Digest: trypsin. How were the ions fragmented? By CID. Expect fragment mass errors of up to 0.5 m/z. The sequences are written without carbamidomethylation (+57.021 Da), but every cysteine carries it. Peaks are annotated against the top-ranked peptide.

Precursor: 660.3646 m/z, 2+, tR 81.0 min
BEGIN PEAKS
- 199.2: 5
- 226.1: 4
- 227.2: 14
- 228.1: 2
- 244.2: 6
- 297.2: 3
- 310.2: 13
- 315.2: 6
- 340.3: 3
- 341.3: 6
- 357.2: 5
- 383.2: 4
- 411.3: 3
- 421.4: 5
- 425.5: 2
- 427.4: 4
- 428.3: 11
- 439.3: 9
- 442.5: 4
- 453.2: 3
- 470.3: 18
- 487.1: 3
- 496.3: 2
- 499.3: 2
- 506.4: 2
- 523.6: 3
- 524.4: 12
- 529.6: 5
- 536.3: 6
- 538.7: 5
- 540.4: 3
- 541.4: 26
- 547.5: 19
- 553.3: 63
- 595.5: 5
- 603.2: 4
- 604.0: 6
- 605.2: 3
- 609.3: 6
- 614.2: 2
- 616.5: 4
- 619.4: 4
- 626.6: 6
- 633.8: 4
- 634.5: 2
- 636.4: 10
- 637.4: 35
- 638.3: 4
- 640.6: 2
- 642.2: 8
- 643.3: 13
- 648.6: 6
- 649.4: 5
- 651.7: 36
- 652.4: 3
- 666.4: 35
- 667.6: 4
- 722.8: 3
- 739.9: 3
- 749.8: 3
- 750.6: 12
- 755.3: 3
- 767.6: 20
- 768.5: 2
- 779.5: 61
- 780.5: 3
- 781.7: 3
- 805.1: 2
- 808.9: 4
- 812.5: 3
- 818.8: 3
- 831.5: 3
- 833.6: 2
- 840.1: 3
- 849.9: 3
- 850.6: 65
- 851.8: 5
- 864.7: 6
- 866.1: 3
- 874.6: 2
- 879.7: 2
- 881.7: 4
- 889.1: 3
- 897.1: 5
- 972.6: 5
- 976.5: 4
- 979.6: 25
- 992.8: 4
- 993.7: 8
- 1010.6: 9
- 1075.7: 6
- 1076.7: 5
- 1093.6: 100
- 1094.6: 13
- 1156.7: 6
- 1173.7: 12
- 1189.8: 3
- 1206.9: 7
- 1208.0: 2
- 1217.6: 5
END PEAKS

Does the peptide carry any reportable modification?
No reportable modification.

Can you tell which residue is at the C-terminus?
Lysine (K)

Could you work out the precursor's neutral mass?
Neutral mass = 2 × (m/z − 1.00728) = 1318.715 Da.

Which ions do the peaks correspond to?
ion	m/z
y2	310.2
y3	439.3
y4	553.3
y5	666.4
y6	779.5
y7	850.6
y8	979.6
y9	1093.6
y9²⁺	547.5
b2	227.2
b3	341.3
b4	470.3
b5	541.4
b7	767.6
b8	881.7
b9	1010.6
b10	1173.7
y4-NH3	536.3
b4-NH3	453.2
b5-NH3	524.4
b6-H2O	636.4
b6-NH3	637.4
b7-NH3	750.6
b9-NH3	993.7
b10-NH3	1156.7
a2	199.2
parent-H2O²⁺	651.7
b6-NH3+i	638.3
b7+i	768.5
y6+i	780.5
y7+i	851.8
y9+i	1094.6

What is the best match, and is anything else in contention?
{"ILNEAILNEYK": "99%"}

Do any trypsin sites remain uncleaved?
None present.

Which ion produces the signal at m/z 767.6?
That's b7 at m/z 767.6, in other words the first 7 residues (ILNEAIL), charge 1+.

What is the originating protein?
UPF0354 protein YtpQ (ytpQ, O34496), residues 187 to 197.

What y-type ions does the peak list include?
y2, y3, y4, y5, y6, y7, y8 and y9.